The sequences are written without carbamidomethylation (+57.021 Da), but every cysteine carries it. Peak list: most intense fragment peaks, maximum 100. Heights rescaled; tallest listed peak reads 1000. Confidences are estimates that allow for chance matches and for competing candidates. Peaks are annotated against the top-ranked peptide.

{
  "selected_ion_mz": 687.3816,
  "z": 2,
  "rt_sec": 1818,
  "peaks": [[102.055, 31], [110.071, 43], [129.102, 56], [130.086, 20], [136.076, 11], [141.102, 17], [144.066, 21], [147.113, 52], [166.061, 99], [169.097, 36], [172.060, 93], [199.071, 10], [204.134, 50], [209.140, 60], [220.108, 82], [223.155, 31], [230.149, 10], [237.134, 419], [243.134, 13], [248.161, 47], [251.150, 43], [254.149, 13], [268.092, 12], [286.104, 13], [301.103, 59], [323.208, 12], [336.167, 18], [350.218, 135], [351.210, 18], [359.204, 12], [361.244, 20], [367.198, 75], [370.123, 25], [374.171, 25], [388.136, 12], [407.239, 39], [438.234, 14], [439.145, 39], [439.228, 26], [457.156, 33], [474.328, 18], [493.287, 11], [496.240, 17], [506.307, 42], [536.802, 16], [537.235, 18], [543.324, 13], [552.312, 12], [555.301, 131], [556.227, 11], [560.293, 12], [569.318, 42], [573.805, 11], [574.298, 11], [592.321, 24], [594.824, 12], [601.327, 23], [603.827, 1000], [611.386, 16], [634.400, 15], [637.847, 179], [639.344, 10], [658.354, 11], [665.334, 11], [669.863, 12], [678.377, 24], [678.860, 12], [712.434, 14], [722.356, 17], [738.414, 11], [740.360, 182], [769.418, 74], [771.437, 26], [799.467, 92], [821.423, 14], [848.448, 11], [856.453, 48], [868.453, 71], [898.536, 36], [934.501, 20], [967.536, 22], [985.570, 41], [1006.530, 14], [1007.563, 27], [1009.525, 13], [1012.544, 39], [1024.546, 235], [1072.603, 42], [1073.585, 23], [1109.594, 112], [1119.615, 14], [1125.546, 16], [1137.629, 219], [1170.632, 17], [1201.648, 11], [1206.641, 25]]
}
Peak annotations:
y1	147.11
y2	204.13
y3	367.20
y4	496.24
y6	740.36
y7	868.45
y9	1024.55
y10	1137.63
y10^2+	569.32
y11^2+	637.85
b2	237.13
b3	350.22
b4	407.24
b5	506.31
b6	634.40
b9	1007.56
b10	1170.63
y1-H2O	129.10
y1-NH3	130.09
y6-H2O	722.36
y9-H2O	1006.53
y10-H2O	1119.62
a2	209.14
precursor-H2O^2+	678.38
internal HI-CO	223.16
internal HI	251.15
internal PFE	374.17
internal PFEY	537.24
E immonium	102.06
H immonium	110.07
Y immonium	136.08
Suggested sequence: VHIGVKPFEYGK [99%]
Modified residues: none
Matched intensity: 44%
Bond coverage: 10 of 11
Observed mass: 1372.749 Da

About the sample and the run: Conditions of this sample: run type: standard. For these spectra the fragmentation method was HCD. The peptides are synthetic standards.